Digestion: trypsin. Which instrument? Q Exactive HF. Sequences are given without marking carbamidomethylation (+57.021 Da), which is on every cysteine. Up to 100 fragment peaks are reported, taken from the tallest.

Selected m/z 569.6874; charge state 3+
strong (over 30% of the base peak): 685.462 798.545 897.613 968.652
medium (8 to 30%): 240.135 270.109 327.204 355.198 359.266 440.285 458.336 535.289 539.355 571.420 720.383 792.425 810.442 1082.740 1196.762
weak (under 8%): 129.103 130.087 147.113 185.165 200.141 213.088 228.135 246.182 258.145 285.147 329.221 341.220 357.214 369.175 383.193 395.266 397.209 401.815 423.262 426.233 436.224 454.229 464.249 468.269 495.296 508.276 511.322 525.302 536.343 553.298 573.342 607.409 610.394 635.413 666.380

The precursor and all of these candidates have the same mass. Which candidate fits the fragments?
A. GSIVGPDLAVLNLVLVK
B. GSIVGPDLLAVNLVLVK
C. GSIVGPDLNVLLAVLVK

Result: A, GSIVGPDLAVLNLVLVK. How many b and y ions does each candidate match? 13 for A, 10 for B and 8 for C.

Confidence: very high, 99%
Matched peaks:
| m/z | ion |
|---|---|
| 798.545 | y7 |
| 897.613 | y8 |
| 685.462 | y6 |
| 968.652 | y9 |
| 571.420 | y5 |
| 440.285 | VLNL internal |
| 240.135 | b3-H2O |
| 359.266 | y3 |
| 458.336 | y4 |
| 270.109 | GPD internal |
| 327.204 | VLN internal |
| 1196.762 | y11 |
| 792.425 | b9-H2O |
| 810.442 | b9 |
| 228.135 | LN internal |
| 383.193 | GPDL internal |
| 341.220 | LNL internal |
| 246.182 | y2 |
| 258.145 | b3 |
| 397.209 | PDLA internal |
| 147.113 | y1 |
| 369.175 | VGPD internal |
| 213.088 | PD internal |
| 200.141 | LN-CO internal |
| 357.214 | b4 |
| 329.221 | a4 |
| 130.087 | y1-NH3 |
| 129.103 | y1-H2O |